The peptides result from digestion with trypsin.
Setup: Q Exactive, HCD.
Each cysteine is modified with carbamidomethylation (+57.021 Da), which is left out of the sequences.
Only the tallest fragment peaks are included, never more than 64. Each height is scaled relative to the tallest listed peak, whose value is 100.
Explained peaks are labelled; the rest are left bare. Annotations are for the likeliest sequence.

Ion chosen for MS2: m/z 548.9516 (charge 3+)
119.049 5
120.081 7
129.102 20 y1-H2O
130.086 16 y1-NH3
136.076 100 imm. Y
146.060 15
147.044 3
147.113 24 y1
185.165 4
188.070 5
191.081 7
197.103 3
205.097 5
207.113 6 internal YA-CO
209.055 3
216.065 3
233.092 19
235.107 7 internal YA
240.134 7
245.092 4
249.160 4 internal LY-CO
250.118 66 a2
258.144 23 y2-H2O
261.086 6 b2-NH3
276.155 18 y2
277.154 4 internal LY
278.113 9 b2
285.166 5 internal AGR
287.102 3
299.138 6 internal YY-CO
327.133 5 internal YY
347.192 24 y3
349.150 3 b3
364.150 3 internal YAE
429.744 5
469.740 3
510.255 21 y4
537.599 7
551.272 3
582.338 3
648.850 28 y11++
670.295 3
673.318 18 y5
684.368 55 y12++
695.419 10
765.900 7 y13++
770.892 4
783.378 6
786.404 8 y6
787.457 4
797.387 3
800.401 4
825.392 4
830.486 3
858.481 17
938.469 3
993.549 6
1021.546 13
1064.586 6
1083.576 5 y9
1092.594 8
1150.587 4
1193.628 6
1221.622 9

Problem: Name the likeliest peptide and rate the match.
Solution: NYAGRPSLLYYAEK
Confidence: very strong

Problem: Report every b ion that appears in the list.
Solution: b2 and b3.

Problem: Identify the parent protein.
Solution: Tryptophan synthase beta chain (trpB, A3DFB4, Acetivibrio thermocellus), residues 48 to 61.

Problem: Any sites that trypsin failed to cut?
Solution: Zero missed sites.